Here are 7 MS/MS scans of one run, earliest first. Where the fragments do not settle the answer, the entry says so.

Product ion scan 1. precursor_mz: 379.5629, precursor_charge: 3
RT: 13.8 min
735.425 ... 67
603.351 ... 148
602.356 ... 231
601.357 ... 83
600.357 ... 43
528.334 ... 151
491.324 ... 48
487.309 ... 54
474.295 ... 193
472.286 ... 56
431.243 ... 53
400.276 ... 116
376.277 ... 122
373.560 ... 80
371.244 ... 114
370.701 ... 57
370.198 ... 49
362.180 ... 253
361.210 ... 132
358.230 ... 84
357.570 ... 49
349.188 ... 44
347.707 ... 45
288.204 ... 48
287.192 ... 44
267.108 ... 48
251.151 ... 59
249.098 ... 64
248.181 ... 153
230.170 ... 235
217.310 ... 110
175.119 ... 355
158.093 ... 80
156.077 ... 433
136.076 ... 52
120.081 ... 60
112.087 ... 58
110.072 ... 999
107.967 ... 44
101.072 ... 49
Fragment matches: 175.119 [y1], 371.244 [y3], 472.286 [y4], 358.230 [b2], 528.334 [b4], 158.093 [y1-NH3], 373.560 [precursor-H2O 3+], 110.072 [H immonium], 112.087 [R-NH3 immonium], 230.170 [whole tag]
Candidates:
1. (+229.16)-AGIGHTPVR	moderate, 70%

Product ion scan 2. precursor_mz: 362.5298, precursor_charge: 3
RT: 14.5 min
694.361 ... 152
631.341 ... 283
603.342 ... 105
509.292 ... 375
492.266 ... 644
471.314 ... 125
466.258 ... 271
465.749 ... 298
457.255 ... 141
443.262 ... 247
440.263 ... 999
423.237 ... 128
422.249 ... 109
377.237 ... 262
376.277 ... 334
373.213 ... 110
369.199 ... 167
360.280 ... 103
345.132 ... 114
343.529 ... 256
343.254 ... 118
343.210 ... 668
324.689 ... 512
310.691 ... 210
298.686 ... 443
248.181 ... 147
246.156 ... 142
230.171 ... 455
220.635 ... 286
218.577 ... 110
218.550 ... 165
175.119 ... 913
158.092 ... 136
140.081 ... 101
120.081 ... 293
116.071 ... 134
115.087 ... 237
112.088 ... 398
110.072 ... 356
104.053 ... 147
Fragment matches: none made
Candidates: no reliable match

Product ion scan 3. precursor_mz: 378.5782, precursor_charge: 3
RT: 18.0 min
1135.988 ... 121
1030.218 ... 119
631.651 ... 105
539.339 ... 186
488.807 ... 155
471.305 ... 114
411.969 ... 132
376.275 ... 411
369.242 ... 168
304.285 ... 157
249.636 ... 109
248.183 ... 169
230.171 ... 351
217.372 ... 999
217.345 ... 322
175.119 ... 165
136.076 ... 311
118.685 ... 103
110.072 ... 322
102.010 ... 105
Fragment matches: none made
Candidates: no peptide assigned

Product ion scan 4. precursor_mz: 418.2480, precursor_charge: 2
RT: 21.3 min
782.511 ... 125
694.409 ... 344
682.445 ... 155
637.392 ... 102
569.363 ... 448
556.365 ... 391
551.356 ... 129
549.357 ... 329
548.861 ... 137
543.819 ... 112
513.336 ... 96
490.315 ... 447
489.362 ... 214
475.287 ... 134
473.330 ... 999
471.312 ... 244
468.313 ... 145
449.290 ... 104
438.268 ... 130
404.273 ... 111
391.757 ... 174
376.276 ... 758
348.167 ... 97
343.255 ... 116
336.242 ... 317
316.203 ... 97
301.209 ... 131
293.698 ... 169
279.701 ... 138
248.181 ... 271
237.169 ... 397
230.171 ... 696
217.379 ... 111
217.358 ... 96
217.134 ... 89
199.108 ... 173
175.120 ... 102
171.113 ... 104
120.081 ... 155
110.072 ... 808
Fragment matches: none made
Candidates: unassigned

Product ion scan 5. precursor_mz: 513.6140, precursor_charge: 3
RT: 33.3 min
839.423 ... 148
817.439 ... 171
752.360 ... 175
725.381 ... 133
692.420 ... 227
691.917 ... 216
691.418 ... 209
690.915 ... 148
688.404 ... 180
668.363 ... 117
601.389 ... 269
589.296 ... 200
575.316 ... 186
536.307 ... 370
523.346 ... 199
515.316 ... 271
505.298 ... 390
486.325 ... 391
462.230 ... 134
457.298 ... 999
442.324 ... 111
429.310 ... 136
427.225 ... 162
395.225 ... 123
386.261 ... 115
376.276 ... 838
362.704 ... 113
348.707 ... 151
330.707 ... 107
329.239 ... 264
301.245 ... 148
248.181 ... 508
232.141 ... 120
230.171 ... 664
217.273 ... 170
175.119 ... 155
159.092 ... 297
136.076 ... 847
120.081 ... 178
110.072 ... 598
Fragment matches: 376.276 [y1], 601.389 [y3], 575.316 [y7 2+], 589.296 [b3], 752.360 [b4], 486.325 [y2-H2O], 136.076 [Y immonium], 159.092 [W immonium], 230.171 [whole tag]
Candidates:
1. (+229.16)-C(+57.02)AQYWPQK(+229.16)	low, 60%

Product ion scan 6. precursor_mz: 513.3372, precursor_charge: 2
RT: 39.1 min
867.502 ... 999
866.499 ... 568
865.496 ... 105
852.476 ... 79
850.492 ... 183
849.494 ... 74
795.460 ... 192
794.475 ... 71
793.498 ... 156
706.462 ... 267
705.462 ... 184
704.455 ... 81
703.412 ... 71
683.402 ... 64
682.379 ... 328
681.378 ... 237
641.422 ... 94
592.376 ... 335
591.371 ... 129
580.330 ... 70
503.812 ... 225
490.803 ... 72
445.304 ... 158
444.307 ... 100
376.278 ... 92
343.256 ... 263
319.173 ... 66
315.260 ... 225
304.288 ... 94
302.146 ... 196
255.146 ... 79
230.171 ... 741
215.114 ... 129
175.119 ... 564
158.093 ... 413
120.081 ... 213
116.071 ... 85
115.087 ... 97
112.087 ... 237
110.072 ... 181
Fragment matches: none made
Candidates: no confident match

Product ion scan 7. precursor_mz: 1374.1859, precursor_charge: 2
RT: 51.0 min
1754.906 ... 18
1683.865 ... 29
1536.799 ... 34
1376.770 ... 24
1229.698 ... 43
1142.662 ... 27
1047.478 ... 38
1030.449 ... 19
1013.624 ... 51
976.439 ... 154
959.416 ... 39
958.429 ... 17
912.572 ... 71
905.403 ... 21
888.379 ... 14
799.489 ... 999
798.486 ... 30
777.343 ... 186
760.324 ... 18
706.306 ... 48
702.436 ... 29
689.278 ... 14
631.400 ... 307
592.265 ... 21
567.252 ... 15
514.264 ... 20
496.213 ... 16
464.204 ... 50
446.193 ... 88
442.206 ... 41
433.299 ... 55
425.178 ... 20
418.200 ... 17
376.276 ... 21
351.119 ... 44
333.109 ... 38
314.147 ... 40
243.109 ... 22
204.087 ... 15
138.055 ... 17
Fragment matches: none made
Candidates: not identified

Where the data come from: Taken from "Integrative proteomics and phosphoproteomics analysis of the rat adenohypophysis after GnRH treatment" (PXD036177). Biological source: Rattus norvegicus. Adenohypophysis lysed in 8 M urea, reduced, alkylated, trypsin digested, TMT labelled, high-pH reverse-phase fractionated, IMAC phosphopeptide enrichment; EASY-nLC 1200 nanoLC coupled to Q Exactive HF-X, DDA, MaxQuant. Conditions of this sample: material: adenohypophysis; multiplexed conditions: negative control and GnRH (gonadorelin) treated. Proteins were subjected to digestion with trypsin. MS/MS fragmentation: HCD.